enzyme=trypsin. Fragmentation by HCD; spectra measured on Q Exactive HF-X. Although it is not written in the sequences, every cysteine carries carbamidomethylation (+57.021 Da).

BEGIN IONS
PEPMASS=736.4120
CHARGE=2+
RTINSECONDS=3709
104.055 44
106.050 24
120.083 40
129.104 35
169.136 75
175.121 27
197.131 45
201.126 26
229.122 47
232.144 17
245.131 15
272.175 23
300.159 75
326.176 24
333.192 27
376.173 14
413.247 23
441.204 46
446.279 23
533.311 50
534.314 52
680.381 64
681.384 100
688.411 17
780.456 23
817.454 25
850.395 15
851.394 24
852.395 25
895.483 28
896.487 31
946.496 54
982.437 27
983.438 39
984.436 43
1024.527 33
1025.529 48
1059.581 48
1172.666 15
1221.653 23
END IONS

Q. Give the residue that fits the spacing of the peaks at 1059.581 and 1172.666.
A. Gap 113.085: leucine or isoleucine (L/I), residue mass 113.084.

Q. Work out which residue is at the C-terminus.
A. That is arginine (R).

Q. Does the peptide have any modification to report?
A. The answer is no.

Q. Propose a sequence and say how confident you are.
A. DLALLEETGELIR - very high

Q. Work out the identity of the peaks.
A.
- y1, 175.121
- y6, 688.411
- y7, 817.454
- y8, 946.496
- y9, 1059.581
- y10, 1172.666
- b2, 229.122
- b3, 300.159
- b4, 413.247
- a2, 201.126

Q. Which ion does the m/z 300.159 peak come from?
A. At m/z 300.159: b3, corresponding to the first 3 residues (DLA), charge 1+.

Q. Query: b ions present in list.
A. b2, b3 and b4.

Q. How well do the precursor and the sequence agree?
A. The theoretical value, m/z 736.4038, yields a relative error of +11.2 ppm.

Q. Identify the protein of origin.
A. DeoR/GlpR family DNA-binding transcription regulator (CKN69_07605, A0A2R7ZZK6, Carnobacterium divergens), residues 39 to 51.